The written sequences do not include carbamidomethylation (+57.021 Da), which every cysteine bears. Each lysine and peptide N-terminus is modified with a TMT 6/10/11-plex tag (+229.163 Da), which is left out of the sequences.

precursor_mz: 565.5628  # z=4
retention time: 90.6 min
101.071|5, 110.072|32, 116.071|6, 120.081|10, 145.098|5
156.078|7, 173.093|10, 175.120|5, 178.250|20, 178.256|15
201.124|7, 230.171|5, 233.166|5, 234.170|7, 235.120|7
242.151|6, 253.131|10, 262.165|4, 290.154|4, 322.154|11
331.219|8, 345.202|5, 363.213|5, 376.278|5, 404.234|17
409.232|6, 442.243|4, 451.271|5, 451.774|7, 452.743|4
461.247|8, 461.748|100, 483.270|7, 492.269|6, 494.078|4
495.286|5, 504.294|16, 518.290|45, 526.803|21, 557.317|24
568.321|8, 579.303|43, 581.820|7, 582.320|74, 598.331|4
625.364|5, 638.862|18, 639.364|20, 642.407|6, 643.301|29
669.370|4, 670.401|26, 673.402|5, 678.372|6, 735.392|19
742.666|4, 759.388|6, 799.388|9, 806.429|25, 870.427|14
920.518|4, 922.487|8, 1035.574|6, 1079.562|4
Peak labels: 101.07: immonium Q; 110.07: immonium H; 156.08: y1; 230.17: intact tag; 235.12: y2-H2O; 242.15: int(IQ); 253.13: y2; 290.15: y5-CH4SO^2; 322.15: y5^2; 331.22: b1; 404.23: b5^2; 409.23: y3; 452.74: b6-H2O^2; 461.75: b6^2; 492.27: y4-CH4SO; 518.29: b7^2; 557.32: b3; 579.30: y5-CH4SO; 582.32: b8^2; 638.86: b9^2; 639.36: b9^2 iso1; 642.41: a4; 643.30: y5; 669.37: y12^2; 670.40: b4; 678.37: y6-CH4SO; 735.39: y7-CH4SO; 799.39: y7; 806.43: y8-CH4SO; 870.43: y8; 922.49: b6; 1035.57: b7; 1079.56: y10-NH3
Matches:
* TPELHDIQLLAGVSM[Oxidation]RPH, 99%
Formula: C96[13C]4H164N27[15N]O29S | Calculated mass: 2258.2044 Da | Precursor mass error: +7.8 ppm | Intensity explained: 72% | Precursor neutral mass: 2258.222 Da | Peptide ends: one end was not made by the enzyme

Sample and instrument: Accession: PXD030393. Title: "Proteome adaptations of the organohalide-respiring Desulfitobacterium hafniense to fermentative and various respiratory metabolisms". Origin (species): Desulfitobacterium hafniense DCB-2. Experimental condition: strain: DCB-2; material: cells; extract: OFF-Gel peptide fraction; fraction: 08. Digestion: trypsin. Instrument used: Orbitrap Fusion Lumos. Fragmentation used: HCD.